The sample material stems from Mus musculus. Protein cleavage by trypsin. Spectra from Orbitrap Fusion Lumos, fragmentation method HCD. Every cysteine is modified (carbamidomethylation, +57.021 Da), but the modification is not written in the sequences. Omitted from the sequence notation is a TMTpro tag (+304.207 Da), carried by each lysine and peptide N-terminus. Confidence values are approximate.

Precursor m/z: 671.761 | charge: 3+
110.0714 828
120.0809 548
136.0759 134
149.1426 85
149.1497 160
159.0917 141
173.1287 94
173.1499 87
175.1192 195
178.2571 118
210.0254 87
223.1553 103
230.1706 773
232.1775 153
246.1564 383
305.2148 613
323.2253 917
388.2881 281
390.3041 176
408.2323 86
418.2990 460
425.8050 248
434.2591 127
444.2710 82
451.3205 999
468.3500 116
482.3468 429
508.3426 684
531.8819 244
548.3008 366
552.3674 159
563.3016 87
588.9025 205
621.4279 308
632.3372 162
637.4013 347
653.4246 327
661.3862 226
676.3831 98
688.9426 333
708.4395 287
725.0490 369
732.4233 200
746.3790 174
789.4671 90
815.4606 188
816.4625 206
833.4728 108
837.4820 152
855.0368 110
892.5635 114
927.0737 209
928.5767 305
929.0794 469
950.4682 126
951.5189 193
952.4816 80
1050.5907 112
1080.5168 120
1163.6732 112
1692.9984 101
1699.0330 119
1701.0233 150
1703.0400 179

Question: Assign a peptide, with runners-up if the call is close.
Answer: LKLVNEAWK, confident

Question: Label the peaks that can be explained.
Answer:
| m/z | ion |
|---|---|
| 451.3205 | y1 |
| 637.4013 | y2 |
| 708.4395 | y3 |
| 837.4820 | y4 |
| 951.5189 | y5 |
| 1050.5907 | y6 |
| 1163.6732 | y7 |
| 418.2990 | b1 |
| 425.8050 | b2(2+) |
| 482.3468 | b3(2+) |
| 531.8819 | b4(2+) |
| 588.9025 | b5(2+) |
| 653.4246 | b6(2+) |
| 688.9426 | b7(2+) |
| 390.3041 | a1 |
| 159.0917 | W immonium |
| 305.2148 | intact tag |

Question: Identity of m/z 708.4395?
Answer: The peak at m/z 708.4395 belongs to y3, i.e. the last 3 residues (AWK), charge 1+.

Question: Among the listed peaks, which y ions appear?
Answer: y1, y2, y3, y4, y5, y6 and y7.